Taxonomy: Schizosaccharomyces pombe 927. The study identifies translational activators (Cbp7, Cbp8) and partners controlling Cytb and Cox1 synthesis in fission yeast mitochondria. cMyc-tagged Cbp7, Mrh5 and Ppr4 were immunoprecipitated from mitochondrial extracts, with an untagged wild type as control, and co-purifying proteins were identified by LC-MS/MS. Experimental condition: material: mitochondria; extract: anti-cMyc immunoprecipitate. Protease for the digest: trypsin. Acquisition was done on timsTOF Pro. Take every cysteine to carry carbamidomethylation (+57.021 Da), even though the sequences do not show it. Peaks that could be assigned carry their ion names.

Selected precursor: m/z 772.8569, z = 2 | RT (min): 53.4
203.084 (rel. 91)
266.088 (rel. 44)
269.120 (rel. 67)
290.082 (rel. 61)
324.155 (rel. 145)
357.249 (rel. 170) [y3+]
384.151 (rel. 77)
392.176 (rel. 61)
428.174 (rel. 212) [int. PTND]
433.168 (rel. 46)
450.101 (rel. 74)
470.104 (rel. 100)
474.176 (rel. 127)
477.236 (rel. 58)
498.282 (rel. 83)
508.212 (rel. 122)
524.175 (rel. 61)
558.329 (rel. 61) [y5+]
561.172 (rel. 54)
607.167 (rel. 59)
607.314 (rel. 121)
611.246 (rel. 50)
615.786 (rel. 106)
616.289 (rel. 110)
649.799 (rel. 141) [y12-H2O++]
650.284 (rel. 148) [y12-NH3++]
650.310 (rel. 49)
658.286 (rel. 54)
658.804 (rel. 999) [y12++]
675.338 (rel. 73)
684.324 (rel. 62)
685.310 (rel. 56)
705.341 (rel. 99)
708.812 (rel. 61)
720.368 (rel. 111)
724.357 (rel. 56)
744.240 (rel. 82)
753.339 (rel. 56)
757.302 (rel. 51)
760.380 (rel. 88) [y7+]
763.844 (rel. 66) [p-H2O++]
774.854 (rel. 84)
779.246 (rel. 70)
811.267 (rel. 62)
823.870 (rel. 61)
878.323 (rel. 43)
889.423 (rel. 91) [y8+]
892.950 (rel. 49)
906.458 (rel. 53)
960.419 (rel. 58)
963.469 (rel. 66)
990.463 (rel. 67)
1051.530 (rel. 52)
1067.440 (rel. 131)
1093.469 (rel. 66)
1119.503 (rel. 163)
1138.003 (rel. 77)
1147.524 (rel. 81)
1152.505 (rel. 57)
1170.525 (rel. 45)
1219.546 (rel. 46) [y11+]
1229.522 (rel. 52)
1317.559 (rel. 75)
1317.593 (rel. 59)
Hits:
1) DIPTNDEDSSNPLK (confidence 0.90)
Calculated mass: 1543.7002 Da
Share of listed intensity explained: 34%
Protein match: Calcium-transporting ATPase 2 (pmc1, Q9HDW7)
Protein's organism: Schizosaccharomyces pombe
Observed mass: 1543.699 Da
Residues whose order the peaks leave open: D1-I2, T4-D6, D8-S9, S10-N11, P12-K14